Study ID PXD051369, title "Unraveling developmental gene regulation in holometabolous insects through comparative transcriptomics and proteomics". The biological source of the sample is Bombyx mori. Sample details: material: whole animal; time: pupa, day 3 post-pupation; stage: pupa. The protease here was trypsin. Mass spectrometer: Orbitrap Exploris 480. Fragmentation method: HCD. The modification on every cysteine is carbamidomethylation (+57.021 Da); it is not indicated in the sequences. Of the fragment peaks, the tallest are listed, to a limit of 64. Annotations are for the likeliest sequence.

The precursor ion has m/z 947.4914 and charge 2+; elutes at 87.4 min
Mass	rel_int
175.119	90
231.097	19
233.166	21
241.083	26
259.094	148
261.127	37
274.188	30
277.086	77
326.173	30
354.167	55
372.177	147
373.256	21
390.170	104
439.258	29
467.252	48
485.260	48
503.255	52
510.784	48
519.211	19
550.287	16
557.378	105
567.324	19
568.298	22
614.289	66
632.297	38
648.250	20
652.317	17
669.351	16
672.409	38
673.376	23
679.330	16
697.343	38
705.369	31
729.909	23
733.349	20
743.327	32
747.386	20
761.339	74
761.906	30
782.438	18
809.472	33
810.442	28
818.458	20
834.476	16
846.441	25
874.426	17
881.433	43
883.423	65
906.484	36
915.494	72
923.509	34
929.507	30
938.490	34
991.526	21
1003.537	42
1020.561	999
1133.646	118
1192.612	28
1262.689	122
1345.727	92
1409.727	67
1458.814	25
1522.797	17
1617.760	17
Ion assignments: 175.119 y(1), 231.097 a(2), 241.083 b(2)-H2O, 259.094 b(2), 261.127 LM[Oxidation] internal, 274.188 y(2), 277.086 M[Oxidation]E internal, 354.167 b(3)-H2O, 372.177 b(3), 373.256 y(3), 390.170 LM[Oxidation]E internal, 467.252 b(4)-H2O, 485.260 b(4), 503.255 ELLM[Oxidation] internal, 510.784 y(9)(2+), 557.378 y(5), 567.324 y(10)(2+), 568.298 b(5)-CH4SO, 614.289 b(5)-H2O, 632.297 b(5), 672.409 y(6), 697.343 b(6)-CH4SO, 705.369 y(12)(2+), 729.909 y(13)-CH4SO(2+), 733.349 a(6), 743.327 b(6)-H2O, 761.339 b(6), 761.906 y(13)(2+), 809.472 y(7), 818.458 y(14)(2+), 874.426 b(7), 906.484 y(8)-NH3, 915.494 p-CH4SO(2+), 923.509 y(8), 938.490 p-H2O(2+), 1003.537 y(9)-NH3, 1020.561 y(9), 1133.646 y(10), 1262.689 y(11), 1345.727 y(12)-CH4SO, 1409.727 y(12), 1458.814 y(13)-CH4SO, 1522.797 y(13)
Top candidate: EELLM[Oxidation]EIPNHDALVVR 99%
Elemental formula: C82H136N22O27S
Error: +0.9 ppm
Share of listed intensity explained: 86%
Backbone bonds with an ion: 13 of 15
Precursor neutral mass: 1892.968 Da
Stretches of unproven order: A12-L13